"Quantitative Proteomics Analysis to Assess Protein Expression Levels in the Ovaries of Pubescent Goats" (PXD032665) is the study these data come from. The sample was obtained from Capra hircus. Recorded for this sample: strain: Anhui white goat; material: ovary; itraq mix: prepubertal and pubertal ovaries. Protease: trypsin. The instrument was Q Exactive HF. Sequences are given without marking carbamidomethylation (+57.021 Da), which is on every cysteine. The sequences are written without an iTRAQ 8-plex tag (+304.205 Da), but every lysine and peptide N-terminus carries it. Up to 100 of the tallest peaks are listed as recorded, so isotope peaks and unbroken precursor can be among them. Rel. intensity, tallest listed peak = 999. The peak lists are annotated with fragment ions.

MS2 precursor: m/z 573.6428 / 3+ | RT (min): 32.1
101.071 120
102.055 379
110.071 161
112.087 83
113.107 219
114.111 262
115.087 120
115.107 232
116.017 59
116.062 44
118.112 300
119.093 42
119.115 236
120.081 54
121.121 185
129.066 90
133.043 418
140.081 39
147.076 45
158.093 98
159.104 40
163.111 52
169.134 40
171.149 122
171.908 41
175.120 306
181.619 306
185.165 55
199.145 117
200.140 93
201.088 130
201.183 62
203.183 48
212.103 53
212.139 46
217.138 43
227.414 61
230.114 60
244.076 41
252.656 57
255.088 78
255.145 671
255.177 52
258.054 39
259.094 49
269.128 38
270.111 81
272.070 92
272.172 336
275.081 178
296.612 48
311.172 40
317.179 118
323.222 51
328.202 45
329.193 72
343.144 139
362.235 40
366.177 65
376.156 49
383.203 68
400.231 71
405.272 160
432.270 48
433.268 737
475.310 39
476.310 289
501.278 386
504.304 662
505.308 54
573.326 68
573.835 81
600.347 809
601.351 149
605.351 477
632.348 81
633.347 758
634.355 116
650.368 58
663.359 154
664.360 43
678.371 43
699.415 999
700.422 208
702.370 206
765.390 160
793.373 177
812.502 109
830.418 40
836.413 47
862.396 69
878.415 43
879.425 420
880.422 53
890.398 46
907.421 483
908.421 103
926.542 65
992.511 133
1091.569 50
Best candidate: unidentified
Neutral mass: 1717.907 Da